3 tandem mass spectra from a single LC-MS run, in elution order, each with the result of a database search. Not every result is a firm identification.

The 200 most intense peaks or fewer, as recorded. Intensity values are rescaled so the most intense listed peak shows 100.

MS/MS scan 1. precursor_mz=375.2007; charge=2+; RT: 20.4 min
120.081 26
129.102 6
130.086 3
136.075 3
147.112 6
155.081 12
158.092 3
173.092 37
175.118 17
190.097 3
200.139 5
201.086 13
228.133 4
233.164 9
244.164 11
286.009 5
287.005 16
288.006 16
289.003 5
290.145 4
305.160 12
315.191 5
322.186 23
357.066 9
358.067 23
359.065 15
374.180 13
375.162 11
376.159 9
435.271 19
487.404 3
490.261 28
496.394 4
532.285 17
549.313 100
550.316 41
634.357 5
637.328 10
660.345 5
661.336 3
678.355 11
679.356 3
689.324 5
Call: no peptide assigned

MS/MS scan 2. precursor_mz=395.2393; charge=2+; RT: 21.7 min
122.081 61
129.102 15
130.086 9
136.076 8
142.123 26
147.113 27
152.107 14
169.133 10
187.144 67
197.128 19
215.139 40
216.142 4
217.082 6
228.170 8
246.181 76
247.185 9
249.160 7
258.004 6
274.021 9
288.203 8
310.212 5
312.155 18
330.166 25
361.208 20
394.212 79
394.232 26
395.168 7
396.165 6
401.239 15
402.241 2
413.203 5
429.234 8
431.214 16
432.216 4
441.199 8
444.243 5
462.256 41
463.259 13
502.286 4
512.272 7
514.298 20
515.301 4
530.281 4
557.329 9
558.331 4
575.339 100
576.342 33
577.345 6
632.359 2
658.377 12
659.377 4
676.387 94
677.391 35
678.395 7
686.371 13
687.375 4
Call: LTLTDVK
Probability correct: 0.98
Theoretical neutral mass: 788.4644 Da
Labelled peaks: 147.11 y1+ | 246.18 y2+ | 361.21 y3+ | 462.26 y4+ | 575.34 y5+ | 676.39 y6+ | 215.14 b2+ | 129.10 y1-H2O+ | 130.09 y1-NH3+ | 228.17 y2-H2O+ | 444.24 y4-H2O+ | 557.33 y5-H2O+ | 658.38 y6-H2O+ | 197.13 b2-H2O+ | 310.21 b3-H2O+ | 187.14 a2+ | 217.08 internal-TD | 312.16 internal-LTD-H2O | 330.17 internal-LTD | 429.23 internal-LTDV | 431.21 internal-TLTD | 216.14 b2+ 13C | 247.19 y2+ 13C | 432.22 internal-TLTD 13C | 463.26 y4+ 13C | 558.33 y5-H2O+ 13C | 576.34 y5+ 13C | 577.35 y5+ 13C2 | 659.38 y6-H2O+ 13C | 677.39 y6+ 13C | 678.40 y6+ 13C2

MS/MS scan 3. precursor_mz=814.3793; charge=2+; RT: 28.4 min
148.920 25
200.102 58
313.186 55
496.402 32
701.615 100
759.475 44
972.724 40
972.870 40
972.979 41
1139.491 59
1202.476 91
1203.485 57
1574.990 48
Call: AQILPDYMM(ox)MSPSK
Probability correct: 0.20
Competing matches: AQILPDYMMM(ox)SPSK (0.20); AQILPDYM(ox)MMSPSK (0.15)
Labelled peaks under the best match: 1202.48 y10+ | 200.10 b2+ | 313.19 b3+ | 1203.49 y10+ 13C

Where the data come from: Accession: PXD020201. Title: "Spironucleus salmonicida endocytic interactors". The sample material stems from Spironucleus salmonicida. Experimental condition: extract: native anti-HA co-immunoprecipitation eluate. Protein cleavage by trypsin. Instrument used: Orbitrap Fusion Lumos.